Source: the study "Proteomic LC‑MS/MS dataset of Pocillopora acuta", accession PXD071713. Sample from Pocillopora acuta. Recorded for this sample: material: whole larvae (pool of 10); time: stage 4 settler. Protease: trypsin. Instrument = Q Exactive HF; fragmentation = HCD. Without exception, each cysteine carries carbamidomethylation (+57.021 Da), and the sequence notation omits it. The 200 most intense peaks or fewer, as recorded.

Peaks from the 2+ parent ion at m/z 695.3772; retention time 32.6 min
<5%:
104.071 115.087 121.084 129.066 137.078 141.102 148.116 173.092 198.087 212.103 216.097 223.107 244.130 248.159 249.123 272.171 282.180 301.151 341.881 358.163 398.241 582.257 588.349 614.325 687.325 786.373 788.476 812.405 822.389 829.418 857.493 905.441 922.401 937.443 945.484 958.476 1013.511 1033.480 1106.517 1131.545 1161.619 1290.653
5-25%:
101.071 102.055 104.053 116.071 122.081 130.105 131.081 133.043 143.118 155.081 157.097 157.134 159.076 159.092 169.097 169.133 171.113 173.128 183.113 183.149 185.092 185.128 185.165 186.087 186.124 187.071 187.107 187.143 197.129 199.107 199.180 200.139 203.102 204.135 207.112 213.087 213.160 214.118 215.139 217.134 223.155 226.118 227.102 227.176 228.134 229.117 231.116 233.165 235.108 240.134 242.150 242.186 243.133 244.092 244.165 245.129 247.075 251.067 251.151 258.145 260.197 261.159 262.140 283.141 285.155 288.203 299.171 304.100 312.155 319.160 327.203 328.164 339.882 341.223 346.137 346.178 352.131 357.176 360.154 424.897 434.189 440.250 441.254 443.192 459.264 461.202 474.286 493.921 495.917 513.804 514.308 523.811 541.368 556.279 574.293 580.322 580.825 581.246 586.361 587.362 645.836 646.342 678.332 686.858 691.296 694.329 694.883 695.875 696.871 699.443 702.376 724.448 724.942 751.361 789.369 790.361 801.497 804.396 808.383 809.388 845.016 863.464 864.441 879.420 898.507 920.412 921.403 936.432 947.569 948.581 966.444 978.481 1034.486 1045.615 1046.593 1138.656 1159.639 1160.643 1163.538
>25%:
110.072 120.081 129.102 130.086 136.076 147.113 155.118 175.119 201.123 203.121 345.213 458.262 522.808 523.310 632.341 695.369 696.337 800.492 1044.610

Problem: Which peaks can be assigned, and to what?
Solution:
- y1 +K, 147.113
- y2 +D, 262.140
- y4 +PV, 458.262
- y5 +K, 586.361
- y6 +L, 699.443
- y7 +T, 800.492
- y8 +F, 947.569
- y8++, 474.286
- y9 +P, 1044.610
- y9++, 522.808
- y10 +D, 1159.639
- y10++, 580.322
- y11++ +M, 645.836
- b2 +VM, 231.116
- b4 +DP, 443.192
- b7 +FTL, 804.396
- y1-H2O, 129.102
- y1-NH3, 130.086
- y2-H2O, 244.130
- y4-H2O, 440.250
- y6-H2O++, 341.223
- y9-H2O++, 513.804
- a2, 203.121
- precursor-NH3++, 686.858
- internal PVD, 312.155
- internal PFT-H2O, 328.164
- internal PFT, 346.178
- internal DPF, 360.154
- internal PFTL, 459.264
- internal DPFT, 461.202
- M immonium, 104.053
- F immonium, 120.081
- F immonium iso1, 121.084
- y1-H2O iso1, 130.105
- y1 iso1, 148.116
- y9-H2O++ iso1, 514.308
- y9++ iso1, 523.310
- y9++ iso2, 523.811
- y10++ iso1, 580.825
- y11++ iso1, 646.342
- y7 iso1, 801.497
- y9 iso1, 1045.615
- y10 iso1, 1160.643

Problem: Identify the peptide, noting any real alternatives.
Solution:
1) VMDPFTLKPVDK	near certain

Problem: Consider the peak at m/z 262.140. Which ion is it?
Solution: That peak, m/z 262.140, is y2: the last 2 residues (DK), charge 1+.